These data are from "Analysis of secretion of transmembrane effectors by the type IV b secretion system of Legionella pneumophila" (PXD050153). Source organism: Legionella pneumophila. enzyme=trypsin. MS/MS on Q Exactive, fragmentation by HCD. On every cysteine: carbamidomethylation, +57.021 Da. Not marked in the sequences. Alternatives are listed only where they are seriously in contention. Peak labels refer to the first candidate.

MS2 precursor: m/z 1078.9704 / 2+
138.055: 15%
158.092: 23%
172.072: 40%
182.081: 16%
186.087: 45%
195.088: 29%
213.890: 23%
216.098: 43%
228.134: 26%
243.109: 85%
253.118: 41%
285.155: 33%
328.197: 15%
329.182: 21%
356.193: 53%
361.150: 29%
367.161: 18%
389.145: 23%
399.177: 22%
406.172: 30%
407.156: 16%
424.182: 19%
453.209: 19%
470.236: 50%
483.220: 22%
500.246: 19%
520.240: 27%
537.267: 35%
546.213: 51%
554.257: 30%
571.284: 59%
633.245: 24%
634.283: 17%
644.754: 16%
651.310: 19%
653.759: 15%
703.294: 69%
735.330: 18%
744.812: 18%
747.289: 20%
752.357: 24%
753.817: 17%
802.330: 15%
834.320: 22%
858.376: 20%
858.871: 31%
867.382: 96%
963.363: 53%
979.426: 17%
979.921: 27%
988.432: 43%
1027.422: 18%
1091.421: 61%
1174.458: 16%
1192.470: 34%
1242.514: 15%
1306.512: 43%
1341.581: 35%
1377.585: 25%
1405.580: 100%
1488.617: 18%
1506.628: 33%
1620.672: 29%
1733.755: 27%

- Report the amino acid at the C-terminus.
  That is tyrosine (Y).

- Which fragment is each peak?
  182.08 y1 +Y; 253.12 y2 +A; 367.16 y3 +N; 424.18 y4 +G; 537.27 y5 +L; 651.31 y6 +N; 752.36 y7 +T; 195.09 b2 +HG; 399.18 b4 +GF; 546.21 b5 +M[+15.9949]; 633.25 b6 +S; 747.29 b8 +GG; 834.32 b9 +S; 963.36 b10 +E; 1091.42 b11 +Q; 1192.47 b12 +T; 1306.51 b13 +N; 653.76 b13^2+; 1405.58 b14 +V; 703.29 b14^2+; 1506.63 b15 +T; 753.82 b15^2+; 1620.67 b16 +N; 1733.76 b17 +L; 867.38 b17^2+; 988.43 b20^2+ +GNA; 406.17 y4-18; 407.16 y4-17; 520.24 y5-17; 634.28 y6-17; 735.33 y7-17; 1027.42 b11-64; 1174.46 b12-18; 1242.51 b13-64; 644.75 b13-18^2+; 1341.58 b14-64; 1488.62 b15-18; 744.81 b15-18^2+; 802.33 b16-17^2+; 858.38 b17-18^2+; 858.87 b17-17^2+; 979.43 b20-18^2+; 979.92 b20-17^2+; 1377.59 a14; 158.09 internal-NA-28; 172.07 internal-GN; 186.09 internal-NA; 216.10 internal-TN; 228.13 internal-NL; 243.11 internal-GNA; 285.16 internal-NLG; 329.18 internal-TNL; 356.19 internal-LGNA

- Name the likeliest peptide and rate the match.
  HGGFM[+15.9949]SGGSEQTNVTNLGNAY
Assignment confidence: 99%

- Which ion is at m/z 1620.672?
  The identity of the m/z 1620.672 peak is b16: the first 16 residues (HGGFMSGGSEQTNVTN), charge 1+.

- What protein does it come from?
  Cytochrome c type biogenesis protein CycH (JBK99_10270, A0A128KZU2), residues 104 to 124 (other genes whose proteins hold it: 1).

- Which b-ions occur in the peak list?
  b2, b4, b5, b6, b8, b9, b10, b11, b12, b13, b14, b15, b16, b17 and b20.

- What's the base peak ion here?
  The ion observed at m/z 1405.580 is b14. It represents the first 14 residues (HGGFMSGGSEQTNV), charge 1+.